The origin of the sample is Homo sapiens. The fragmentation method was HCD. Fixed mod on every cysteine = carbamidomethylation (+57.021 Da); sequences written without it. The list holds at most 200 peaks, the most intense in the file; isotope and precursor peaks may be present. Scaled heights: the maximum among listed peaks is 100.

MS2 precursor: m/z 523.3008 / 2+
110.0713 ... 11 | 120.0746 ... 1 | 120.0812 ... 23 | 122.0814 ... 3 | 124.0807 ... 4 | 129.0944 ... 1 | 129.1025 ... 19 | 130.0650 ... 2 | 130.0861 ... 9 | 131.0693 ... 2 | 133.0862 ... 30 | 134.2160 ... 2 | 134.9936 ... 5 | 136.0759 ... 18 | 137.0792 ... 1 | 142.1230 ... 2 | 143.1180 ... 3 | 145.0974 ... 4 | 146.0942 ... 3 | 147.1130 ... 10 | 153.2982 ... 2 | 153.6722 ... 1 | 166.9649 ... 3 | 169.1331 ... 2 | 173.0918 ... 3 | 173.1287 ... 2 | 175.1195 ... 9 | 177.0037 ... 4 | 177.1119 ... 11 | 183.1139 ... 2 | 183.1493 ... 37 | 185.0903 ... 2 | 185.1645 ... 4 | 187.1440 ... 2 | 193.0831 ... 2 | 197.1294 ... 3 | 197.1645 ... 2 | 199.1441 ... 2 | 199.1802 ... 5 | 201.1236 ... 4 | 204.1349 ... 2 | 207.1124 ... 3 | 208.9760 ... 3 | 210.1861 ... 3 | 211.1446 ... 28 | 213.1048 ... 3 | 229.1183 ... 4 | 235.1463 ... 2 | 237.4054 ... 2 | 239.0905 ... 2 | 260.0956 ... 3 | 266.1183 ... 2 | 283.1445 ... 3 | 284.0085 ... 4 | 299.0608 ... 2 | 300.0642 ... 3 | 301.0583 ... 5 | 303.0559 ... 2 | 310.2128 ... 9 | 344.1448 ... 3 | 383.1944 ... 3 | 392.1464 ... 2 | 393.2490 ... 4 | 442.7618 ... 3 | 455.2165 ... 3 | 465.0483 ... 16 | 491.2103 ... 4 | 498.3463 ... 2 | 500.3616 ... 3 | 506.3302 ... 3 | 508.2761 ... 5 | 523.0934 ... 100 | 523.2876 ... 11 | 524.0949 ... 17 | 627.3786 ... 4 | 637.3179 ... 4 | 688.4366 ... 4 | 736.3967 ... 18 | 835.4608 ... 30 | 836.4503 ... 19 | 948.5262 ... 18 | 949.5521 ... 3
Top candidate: PLVVEDFVK
Certainty: almost certain, 99%
Not ruled out: -
Mods: none
Elemental formula: C50H80N10O14
Precursor mass error: +1.4 ppm
Matched intensity: 38%
Cleavages seen: 7 of 8
From protein: Glutamine amidotransferase-like class 1 domain-containing protein 1 (GATD1, Q8NB37)
Position in protein: 166-174
Protein's organism: Homo sapiens
Stretches of unproven order: F7-V8
Ions assigned:
m/z 147.1130: y(1)
m/z 393.2490: y(3)
m/z 508.2761: y(4)
m/z 637.3179: y(5)
m/z 736.3967: y(6)
m/z 835.4608: y(7)
m/z 948.5262: y(8)
m/z 211.1446: b(2)
m/z 310.2128: b(3)
m/z 129.1025: y(1)-H2O
m/z 130.0861: y(1)-NH3
m/z 183.1493: a(2)
m/z 199.1441: int(VV)
m/z 201.1236: int(VE-CO)
m/z 229.1183: int(VE)
m/z 344.1448: int(VED)
m/z 392.1464: int(EDF)
m/z 491.2103: int(VEDF)
m/z 120.0812: F immonium